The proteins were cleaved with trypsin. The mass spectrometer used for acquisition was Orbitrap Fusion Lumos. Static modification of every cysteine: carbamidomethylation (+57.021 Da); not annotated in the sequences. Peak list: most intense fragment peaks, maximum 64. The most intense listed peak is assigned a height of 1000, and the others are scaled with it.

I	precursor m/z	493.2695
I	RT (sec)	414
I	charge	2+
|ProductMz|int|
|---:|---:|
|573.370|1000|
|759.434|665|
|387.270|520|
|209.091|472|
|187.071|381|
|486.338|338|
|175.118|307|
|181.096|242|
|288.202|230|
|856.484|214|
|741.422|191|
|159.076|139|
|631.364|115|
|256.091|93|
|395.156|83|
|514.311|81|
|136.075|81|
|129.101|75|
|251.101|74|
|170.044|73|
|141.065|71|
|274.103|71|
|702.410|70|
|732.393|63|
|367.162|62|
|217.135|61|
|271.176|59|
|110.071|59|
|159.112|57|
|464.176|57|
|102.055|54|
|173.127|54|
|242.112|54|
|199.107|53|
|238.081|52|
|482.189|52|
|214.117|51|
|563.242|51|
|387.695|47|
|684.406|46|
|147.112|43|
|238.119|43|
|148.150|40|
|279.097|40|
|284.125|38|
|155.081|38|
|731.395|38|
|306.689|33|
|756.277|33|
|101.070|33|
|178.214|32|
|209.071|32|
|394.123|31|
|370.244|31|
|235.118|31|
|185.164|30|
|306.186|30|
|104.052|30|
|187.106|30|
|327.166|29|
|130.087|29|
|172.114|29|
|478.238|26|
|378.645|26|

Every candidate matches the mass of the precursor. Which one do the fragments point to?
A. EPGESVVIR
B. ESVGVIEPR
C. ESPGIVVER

Selected: A, EPGESVVIR. Count of matched b and y ions: 9 for A, 2 for B and 2 for C.

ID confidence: almost certain
Interpreted peaks:
ion	m/z
a1	102.055
int(PG)	155.081
int(GE-CO)	159.076
int(SV-CO)	159.112
y1	175.118
int(GE)	187.071
int(SV)	187.106
a2	199.107
b2-H2O	209.091
int(GES-H2O)	256.091
y2-NH3	271.176
int(GES)	274.103
b3	284.125
y2	288.202
y3-NH3	370.244
y3	387.270
b4-H2O	395.156
b5-H2O	482.189
y4	486.338
y5	573.370
y6-H2O	684.406
y6	702.410
y7-H2O	741.422
y7	759.434
y8	856.484